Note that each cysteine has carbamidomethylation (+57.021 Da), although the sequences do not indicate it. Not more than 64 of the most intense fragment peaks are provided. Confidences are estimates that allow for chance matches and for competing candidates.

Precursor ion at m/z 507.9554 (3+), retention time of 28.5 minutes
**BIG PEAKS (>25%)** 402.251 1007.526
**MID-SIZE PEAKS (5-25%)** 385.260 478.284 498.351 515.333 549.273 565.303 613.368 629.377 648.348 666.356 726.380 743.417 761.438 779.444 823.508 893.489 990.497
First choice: VIQHSTINNLGIGR
Conf.: near certain, 99%
Modified residues: none; Bonds covered: 7 of 13; Neutral mass: 1520.844 Da; Cleavage: one end was not made by the enzyme
Matched peaks: 402.251 [y4]; 1007.526 [b9]; 648.348 [b6-18]; 515.333 [y5]; 893.489 [b8]; 743.417 [y7]; 666.356 [b6]; 629.377 [y6]; 726.380 [y7-17]; 990.497 [b9-17]; 761.438 [b7-18]; 565.303 [b5]; 478.284 [b4]; 779.444 [b7]

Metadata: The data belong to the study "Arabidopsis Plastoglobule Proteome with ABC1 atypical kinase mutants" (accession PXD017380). Species of origin: Arabidopsis thaliana. The sample: strain: Col-0; time: 2.5 weeks growth; medium: soil, 16 hour photoperiod. The proteins were cleaved with trypsin. Instrument of acquisition: Q Exactive.